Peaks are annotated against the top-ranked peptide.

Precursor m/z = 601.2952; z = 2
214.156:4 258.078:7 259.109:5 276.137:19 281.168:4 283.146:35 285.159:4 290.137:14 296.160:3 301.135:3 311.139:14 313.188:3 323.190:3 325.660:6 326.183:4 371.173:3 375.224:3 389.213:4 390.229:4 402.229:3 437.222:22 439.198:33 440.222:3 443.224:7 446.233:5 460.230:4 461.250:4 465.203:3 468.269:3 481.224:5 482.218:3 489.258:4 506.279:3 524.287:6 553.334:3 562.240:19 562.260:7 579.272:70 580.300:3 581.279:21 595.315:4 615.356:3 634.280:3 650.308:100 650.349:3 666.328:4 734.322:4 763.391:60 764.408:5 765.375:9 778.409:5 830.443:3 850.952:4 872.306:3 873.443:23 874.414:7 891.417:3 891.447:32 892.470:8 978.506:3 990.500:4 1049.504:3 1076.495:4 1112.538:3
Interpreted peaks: 482.218: y3 +C(cam)FR, 579.272: y4 +P, 290.137: y4^2, 650.308: y5 +A, 325.660: y5^2, 763.391: y6 +I, 891.447: y7 +Q, 446.233: y7^2, 311.139: b2 +YF, 439.198: b3 +Q, 562.240: y4-NH3, 874.414: y7-NH3, 283.146: a2, 313.188: internal-QIA
Shortlist:
- YFQIAPC(cam)FR (0.99)
Chemical formula: C57H80N14O13S | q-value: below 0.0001 | Source protein: Aspartate--tRNA(Asp/Asn) ligase (aspS, Q57DZ8) | Residues: 213-221 | Observed mass: 1200.576 Da

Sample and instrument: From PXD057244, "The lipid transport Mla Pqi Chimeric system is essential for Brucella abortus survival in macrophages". The sample was prepared from Brucella abortus. Conditions of this sample: material: cell lysate; extract: Strep-tag affinity pull-down of MpcA (MagStrep XT beads). Digestion enzyme: trypsin. The instrument was timsTOF Pro.